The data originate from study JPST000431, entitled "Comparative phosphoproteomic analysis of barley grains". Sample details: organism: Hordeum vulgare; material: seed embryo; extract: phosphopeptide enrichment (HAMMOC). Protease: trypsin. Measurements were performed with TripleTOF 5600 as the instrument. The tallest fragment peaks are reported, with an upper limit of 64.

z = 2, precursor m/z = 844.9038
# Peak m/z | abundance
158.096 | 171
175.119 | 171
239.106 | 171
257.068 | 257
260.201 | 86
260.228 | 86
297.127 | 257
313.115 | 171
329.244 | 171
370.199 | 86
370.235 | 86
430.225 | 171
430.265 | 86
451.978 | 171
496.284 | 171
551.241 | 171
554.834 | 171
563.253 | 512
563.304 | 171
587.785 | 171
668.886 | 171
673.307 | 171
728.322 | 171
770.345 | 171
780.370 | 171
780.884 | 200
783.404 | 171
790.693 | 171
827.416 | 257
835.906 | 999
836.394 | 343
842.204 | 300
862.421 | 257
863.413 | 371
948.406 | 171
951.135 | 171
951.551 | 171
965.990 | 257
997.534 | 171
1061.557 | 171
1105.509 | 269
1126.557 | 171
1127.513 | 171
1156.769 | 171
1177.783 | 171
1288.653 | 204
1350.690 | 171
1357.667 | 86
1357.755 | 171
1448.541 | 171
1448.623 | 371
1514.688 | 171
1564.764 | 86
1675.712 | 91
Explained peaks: 175.12 y1+ +R, 563.25 y4+ +C(+57.02)VE, 862.42 y7+ +LAD, 1105.51 y9+ +QD, 780.37 y13++, 827.42 b7+, 1126.56 b10+ +LAD, 1514.69 b13+ +C(+57.02)VE, 1357.67 y11-NH3+, 835.91 precursor-H2O++, 836.39 precursor-NH3++
Top hit: EGQLRQDLADC(+57.02)VER - 0.90
Elemental formula: C67H113N23O26S
Theoretical neutral mass: 1687.7948 Da
Error: -1.0 ppm
Bond coverage: 5 of 13
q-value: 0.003
Measured neutral mass: 1687.793 Da
Residues whose order the peaks leave open: G2-R5, Q6-D7, L8-D10, C11-E13